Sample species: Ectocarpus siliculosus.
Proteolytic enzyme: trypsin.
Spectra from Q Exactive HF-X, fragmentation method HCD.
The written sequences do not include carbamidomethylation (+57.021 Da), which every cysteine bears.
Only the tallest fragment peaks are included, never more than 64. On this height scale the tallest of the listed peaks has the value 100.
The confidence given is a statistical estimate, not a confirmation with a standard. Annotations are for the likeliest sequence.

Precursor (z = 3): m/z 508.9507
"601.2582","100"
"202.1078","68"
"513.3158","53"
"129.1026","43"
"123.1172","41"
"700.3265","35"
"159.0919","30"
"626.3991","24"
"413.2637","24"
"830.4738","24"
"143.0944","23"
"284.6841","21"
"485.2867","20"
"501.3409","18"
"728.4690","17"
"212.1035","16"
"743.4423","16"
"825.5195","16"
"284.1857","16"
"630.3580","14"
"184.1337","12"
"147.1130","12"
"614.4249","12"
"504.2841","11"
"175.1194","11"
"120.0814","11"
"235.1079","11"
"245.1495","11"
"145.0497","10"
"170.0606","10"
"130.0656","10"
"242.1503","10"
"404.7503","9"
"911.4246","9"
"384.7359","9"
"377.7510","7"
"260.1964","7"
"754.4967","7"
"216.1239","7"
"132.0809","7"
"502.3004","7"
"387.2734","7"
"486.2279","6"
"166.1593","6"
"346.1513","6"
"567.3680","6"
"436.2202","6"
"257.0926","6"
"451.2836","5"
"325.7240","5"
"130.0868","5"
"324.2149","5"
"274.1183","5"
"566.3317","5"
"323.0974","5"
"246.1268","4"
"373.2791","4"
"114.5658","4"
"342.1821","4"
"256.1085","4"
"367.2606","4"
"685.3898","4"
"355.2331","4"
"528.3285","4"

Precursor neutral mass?
The calculation (m/z − 1.00728) × 3 returns 1523.830 Da.

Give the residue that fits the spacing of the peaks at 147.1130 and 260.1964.
That is a gap of 113.0834, so it matches leucine or isoleucine (L/I) (residue mass 113.0841).

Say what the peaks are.
147.1130 y1, 260.1964 y2, 373.2791 y3, 501.3409 y5, 614.4249 y6, 728.4690 y7, 825.5195 y8, 413.2637 y8^2, 486.2279 b4, 601.2582 b5, 700.3265 b6, 911.4246 b8, 129.1026 y1-H2O, 130.0868 y1-NH3, 404.7503 y8-NH3^2, 235.1079 b4-NH3^2, 242.1503 internal LGA, 355.2331 internal LGAL, 566.3317 internal PNLGAL

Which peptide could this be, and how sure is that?
DRDVDVPNLGALLK
P(correct): 99%
Likely co-fragmented peptide: WSLQDIVR, charge 2, m/z 508.78; its peaks: 175.1194 y1, 274.1183 b2, 387.2734 y3, 502.3004 y4, 630.3580 y5, 743.4423 y6, 830.4738 y7